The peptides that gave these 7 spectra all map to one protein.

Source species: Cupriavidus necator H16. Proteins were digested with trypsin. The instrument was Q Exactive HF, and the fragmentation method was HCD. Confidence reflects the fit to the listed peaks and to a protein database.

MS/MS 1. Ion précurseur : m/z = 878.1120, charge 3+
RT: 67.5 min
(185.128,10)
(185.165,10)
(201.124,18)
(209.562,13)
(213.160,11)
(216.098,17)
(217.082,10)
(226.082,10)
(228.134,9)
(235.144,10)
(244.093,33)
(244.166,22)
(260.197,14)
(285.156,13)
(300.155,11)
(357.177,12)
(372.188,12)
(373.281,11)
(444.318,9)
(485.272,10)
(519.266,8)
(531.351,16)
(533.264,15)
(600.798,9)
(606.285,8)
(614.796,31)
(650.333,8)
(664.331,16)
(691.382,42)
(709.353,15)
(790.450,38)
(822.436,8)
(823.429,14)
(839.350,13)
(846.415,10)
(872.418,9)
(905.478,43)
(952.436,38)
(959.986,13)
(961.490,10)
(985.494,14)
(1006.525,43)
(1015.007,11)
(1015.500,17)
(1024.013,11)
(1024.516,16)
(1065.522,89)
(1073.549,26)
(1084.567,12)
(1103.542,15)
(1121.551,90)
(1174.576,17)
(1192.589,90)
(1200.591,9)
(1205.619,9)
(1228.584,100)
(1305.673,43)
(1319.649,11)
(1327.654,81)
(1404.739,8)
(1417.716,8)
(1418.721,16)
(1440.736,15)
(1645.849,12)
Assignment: NELDTEHLLYVLADTDVC[+57.0215]SALLK
P(correct): 0.99
Annotated peaks: internal-LA 185.13, internal-VL-CO 185.17, internal-VL 213.16, a(2) 216.10, internal-DT 217.08, b(2)-H2O 226.08, b(2) 244.09, y(2) 260.20, internal-LAD 300.16, b(3) 357.18, y(3) 373.28, y(4) 444.32, y(5) 531.35, b(9)++ 533.26, b(10)-NH3++ 606.29, b(10)++ 614.80, b(11)++ 664.33, y(6) 691.38, y(7) 790.45, b(7) 839.35, y(8) 905.48, b(8) 952.44, y(9) 1006.53, b(9) 1065.52, y(10)-H2O 1103.54, y(10) 1121.55, y(11)-H2O 1174.58, y(11) 1192.59, a(10) 1200.59, b(10) 1228.58, y(12) 1305.67, b(11) 1327.65, y(13) 1404.74, b(12) 1440.74
Probably co-isolated: SIGNIVQC[+57.0215]IGAVVDIEFPRDAMPK, 3+, precursor 877.12. Ions: b(2) 201.12, y(2) 244.17, b(4) 372.19, b(5) 485.27, y(8) 961.49, y(12) 1417.72

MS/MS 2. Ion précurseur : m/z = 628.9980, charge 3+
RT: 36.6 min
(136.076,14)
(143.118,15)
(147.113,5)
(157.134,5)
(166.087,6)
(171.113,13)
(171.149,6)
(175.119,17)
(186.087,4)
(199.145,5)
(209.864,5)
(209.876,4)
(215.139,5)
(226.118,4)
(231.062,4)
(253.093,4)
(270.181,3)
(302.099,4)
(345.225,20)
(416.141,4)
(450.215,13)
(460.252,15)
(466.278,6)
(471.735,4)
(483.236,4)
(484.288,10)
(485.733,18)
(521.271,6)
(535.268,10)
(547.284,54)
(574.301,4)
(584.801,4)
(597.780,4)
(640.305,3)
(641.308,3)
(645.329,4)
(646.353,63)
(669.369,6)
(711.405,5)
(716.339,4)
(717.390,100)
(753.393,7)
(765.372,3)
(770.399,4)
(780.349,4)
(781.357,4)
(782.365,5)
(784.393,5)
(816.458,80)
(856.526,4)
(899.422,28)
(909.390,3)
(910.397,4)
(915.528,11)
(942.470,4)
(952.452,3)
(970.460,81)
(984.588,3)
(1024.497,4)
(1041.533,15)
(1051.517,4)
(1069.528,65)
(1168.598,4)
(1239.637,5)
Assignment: ERVVGQDDAVVAVSDAVR
P(correct): 0.99
Annotated peaks: internal-AV-CO 143.12, internal-AV 171.11, internal-VV-CO 171.15, y(1) 175.12, internal-GQ 186.09, internal-VV 199.15, internal-DD 231.06, internal-AVV 270.18, internal-DDA 302.10, y(3) 345.23, internal-GQDD 416.14, b(8)++ 450.22, y(4) 460.25, b(4)-H2O 466.28, b(4) 484.29, b(9)++ 485.73, b(10)++ 535.27, y(5) 547.28, b(11)++ 584.80, y(6) 646.35, b(6) 669.37, y(7) 717.39, b(7) 784.39, y(8) 816.46, b(8) 899.42, y(9) 915.53, a(9) 942.47, b(9)-H2O 952.45, b(9) 970.46, a(10) 1041.53, b(10)-H2O 1051.52, b(10) 1069.53, b(11) 1168.60, b(12) 1239.64

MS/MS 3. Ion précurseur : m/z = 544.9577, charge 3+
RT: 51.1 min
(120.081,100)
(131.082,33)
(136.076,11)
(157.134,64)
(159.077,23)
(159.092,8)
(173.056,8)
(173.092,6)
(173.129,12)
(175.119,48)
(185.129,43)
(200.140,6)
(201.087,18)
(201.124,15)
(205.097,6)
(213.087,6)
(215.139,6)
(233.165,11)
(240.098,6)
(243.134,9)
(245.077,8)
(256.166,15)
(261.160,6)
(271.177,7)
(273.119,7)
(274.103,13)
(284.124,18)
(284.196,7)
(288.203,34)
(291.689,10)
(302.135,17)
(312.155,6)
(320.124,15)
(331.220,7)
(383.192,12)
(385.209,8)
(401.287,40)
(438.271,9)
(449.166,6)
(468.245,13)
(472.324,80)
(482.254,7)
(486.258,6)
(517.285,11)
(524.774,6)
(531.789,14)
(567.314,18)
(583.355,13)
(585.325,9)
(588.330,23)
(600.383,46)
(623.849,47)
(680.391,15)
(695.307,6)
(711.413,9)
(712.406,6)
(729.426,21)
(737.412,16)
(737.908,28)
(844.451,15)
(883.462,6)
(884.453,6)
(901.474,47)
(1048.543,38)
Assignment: ALAETVFGDEQAIIR
P(correct): 0.99
Annotated peaks: Imm-F 120.08, a(2) 157.13, internal-GD 173.06, internal-AE-CO 173.09, internal-TV-CO 173.13, y(1) 175.12, b(2) 185.13, internal-AE 201.09, internal-TV 201.12, internal-FG 205.10, internal-DE 245.08, b(3) 256.17, y(2)-NH3 271.18, internal-AET-H2O 284.12, y(2) 288.20, internal-AET 302.14, internal-FGD 320.12, b(4) 385.21, y(3) 401.29, internal-FGDE 449.17, b(5)-H2O 468.25, y(4) 472.32, b(5) 486.26, y(9)++ 524.77, b(6)-H2O 567.31, y(5)-NH3 583.36, b(6) 585.33, y(5) 600.38, y(6)-H2O 711.41, y(6)-NH3 712.41, y(6) 729.43, y(7) 844.45, y(8)-H2O 883.46, y(8)-NH3 884.45, y(8) 901.47, y(9) 1048.54

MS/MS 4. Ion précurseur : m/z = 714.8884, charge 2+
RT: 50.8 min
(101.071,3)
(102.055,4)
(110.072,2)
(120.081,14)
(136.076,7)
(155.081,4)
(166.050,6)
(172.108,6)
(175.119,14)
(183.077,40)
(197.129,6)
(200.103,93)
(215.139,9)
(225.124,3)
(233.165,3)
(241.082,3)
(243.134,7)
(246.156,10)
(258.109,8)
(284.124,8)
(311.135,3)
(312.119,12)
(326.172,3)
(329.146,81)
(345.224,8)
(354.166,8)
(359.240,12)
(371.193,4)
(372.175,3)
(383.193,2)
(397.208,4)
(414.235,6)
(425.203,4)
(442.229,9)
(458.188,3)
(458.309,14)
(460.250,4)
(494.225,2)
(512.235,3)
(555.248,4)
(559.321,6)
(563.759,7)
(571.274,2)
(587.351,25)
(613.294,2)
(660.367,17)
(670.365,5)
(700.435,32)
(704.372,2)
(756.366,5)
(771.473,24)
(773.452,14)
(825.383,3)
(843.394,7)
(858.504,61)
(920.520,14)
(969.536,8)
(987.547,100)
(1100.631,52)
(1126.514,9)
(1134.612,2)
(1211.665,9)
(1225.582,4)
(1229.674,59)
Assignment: AQEIESAIEVLAR
P(correct): 0.99
Annotated peaks: Imm-Q 101.07, Imm-E 102.06, a(2) 172.11, y(1) 175.12, b(2)-NH3 183.08, b(2) 200.10, internal-EI-CO 215.14, internal-EI-H2O 225.12, internal-EI 243.13, y(2) 246.16, internal-QE 258.11, b(3)-H2O 311.14, b(3)-NH3 312.12, b(3) 329.15, internal-EIE-H2O 354.17, y(3) 359.24, internal-QEI 371.19, internal-EIE 372.18, a(4) 414.24, b(4)-NH3 425.20, b(4) 442.23, y(4) 458.31, b(5) 571.27, y(5) 587.35, y(12)-H2O++ 670.37, y(6) 700.44, y(7) 771.47, y(8) 858.50, y(9)-H2O 969.54, y(9) 987.55, y(10) 1100.63, y(11)-H2O 1211.67, y(11) 1229.67

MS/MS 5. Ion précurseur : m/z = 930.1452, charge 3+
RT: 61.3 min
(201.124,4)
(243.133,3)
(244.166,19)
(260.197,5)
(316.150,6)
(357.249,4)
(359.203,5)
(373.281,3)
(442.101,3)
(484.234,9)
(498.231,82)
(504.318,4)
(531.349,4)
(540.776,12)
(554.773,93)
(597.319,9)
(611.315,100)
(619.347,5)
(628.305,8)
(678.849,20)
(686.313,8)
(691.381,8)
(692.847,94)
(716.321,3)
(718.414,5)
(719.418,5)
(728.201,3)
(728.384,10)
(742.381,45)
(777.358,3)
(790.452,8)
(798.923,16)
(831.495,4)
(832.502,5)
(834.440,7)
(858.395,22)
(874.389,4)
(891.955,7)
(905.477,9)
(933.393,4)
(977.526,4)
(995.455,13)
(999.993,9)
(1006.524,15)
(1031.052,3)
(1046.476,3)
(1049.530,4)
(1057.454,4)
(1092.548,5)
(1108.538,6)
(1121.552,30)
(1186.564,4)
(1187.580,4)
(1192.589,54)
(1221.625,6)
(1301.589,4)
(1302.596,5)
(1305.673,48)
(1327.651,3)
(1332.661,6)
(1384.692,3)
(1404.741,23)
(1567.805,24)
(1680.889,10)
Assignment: RNELDTEHLLYVLADTDVC[+57.0215]SALLK
P(correct): 0.99
Annotated peaks: internal-EL 243.13, y(2) 260.20, internal-TDV 316.15, y(3) 373.28, b(8)++ 498.23, y(5) 531.35, b(9)++ 554.77, b(10)++ 611.32, b(5) 628.31, y(6) 691.38, b(11)++ 692.85, b(12)++ 742.38, y(7) 790.45, b(13)++ 798.92, b(14)++ 834.44, b(7) 858.40, b(15)++ 891.96, y(8) 905.48, b(8) 995.46, b(17)++ 999.99, y(9) 1006.52, b(18)++ 1049.53, b(9) 1108.54, y(10) 1121.55, y(11) 1192.59, b(10) 1221.63, y(12) 1305.67, b(11) 1384.69, y(13) 1404.74, y(14) 1567.81, y(15) 1680.89

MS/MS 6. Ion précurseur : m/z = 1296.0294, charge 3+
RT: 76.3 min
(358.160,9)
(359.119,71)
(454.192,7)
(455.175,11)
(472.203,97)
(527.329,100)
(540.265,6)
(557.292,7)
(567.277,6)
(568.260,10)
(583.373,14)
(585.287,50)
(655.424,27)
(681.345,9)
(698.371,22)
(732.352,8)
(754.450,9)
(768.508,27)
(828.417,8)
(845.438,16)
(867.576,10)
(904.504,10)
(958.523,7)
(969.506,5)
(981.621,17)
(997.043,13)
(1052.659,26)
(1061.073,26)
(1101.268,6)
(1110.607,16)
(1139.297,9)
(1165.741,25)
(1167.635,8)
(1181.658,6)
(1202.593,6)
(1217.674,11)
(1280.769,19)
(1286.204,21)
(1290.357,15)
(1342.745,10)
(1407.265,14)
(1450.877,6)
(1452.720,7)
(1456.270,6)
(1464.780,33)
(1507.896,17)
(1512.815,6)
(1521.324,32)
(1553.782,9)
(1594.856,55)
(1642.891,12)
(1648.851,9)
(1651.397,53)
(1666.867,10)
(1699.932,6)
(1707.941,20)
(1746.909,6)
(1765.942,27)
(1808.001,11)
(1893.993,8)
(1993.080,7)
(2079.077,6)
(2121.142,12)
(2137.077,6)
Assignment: NDELILFIDELHTIVGAGQGGGEGGLDIANVLKPALAR
P(correct): 0.99
Annotated peaks: internal-DEL 358.16, b(3) 359.12, b(4)-H2O 454.19, b(4)-NH3 455.18, b(4) 472.20, y(5) 527.33, a(5) 557.29, b(5)-H2O 567.28, b(5)-NH3 568.26, y(11)++ 583.37, b(5) 585.29, y(6) 655.42, b(6)-NH3 681.35, b(6) 698.37, y(15)++ 754.45, y(7) 768.51, b(7)-NH3 828.42, b(7) 845.44, y(8) 867.58, y(19)++ 904.50, b(8) 958.52, y(9) 981.62, y(21)++ 997.04, y(10) 1052.66, y(23)++ 1061.07, y(24)++ 1110.61, y(11) 1165.74, b(10) 1202.59, y(26)++ 1217.67, y(12) 1280.77, y(27)++ 1286.20, parent-NH3+++ 1290.36, y(28)++ 1342.75, y(29)++ 1407.27, y(14) 1450.88, y(30)-NH3++ 1456.27, y(30)++ 1464.78, y(15) 1507.90, y(31)-NH3++ 1512.82, y(31)++ 1521.32, b(13) 1553.78, y(32)++ 1594.86, y(33)-NH3++ 1642.89, b(14)-H2O 1648.85, y(33)++ 1651.40, b(14) 1666.87, y(34)++ 1707.94, b(15) 1765.94, y(19) 1808.00, b(17) 1893.99, y(21) 1993.08, b(19) 2079.08, y(23) 2121.14

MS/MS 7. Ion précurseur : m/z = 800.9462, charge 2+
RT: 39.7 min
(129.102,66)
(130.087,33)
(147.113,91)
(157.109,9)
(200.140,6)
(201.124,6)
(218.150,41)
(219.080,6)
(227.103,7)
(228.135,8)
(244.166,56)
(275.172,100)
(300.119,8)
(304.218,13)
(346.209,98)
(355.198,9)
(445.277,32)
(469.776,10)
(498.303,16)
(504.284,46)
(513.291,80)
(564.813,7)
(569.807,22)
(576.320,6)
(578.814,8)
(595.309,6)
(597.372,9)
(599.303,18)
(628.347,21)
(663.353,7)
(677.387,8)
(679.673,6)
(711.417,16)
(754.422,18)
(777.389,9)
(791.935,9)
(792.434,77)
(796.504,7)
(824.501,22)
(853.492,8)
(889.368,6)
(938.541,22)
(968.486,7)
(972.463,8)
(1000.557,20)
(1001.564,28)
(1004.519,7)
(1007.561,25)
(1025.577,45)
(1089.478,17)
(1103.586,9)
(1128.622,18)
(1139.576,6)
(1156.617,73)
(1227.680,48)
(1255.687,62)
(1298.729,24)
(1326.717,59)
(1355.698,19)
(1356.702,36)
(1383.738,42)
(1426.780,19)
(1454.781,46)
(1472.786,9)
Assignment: RLVEVNINSMVAGAK
P(correct): 0.99
Annotated peaks: y(1)-H2O 129.10, y(1)-NH3 130.09, y(1) 147.11, y(2)-H2O 200.14, y(2)-NH3 201.12, y(2) 218.15, internal-SM 219.08, internal-NI 228.14, y(3) 275.17, y(4) 346.21, y(5) 445.28, b(8)++ 469.78, b(4) 498.30, b(9)-H2O++ 504.28, b(9)++ 513.29, b(10)-H2O++ 569.81, y(6) 576.32, b(10)++ 578.81, b(5) 597.37, b(11)++ 628.35, y(7) 663.35, b(6) 711.42, y(8) 777.39, parent-H2O++ 791.94, parent-NH3++ 792.43, a(7) 796.50, b(7) 824.50, b(8) 938.54, y(10) 1004.52, b(9)-H2O 1007.56, b(9) 1025.58, y(11) 1103.59, a(10) 1128.62, b(10) 1156.62, b(11) 1255.69, a(12) 1298.73, b(12) 1326.72, b(13) 1383.74, y(14)-H2O 1426.78, b(14) 1454.78

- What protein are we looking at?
  ATP-dependent Clp protease ATP-binding subunit (clpC2, Q0K1F3).

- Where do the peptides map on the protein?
  RNELDTEHLLYVLADTDVCSALLK (111-134), NELDTEHLLYVLADTDVCSALLK (112-134), AQEIESAIEVLAR (270-282), RLVEVNINSMVAGAK (322-336), NDELILFIDELHTIVGAGQGGGEGGLDIANVLKPALAR (356-393), ERVVGQDDAVVAVSDAVR (595-612), ALAETVFGDEQAIIR (644-658).

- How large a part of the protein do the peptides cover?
  Sequence coverage: 123/924 residues, 13%.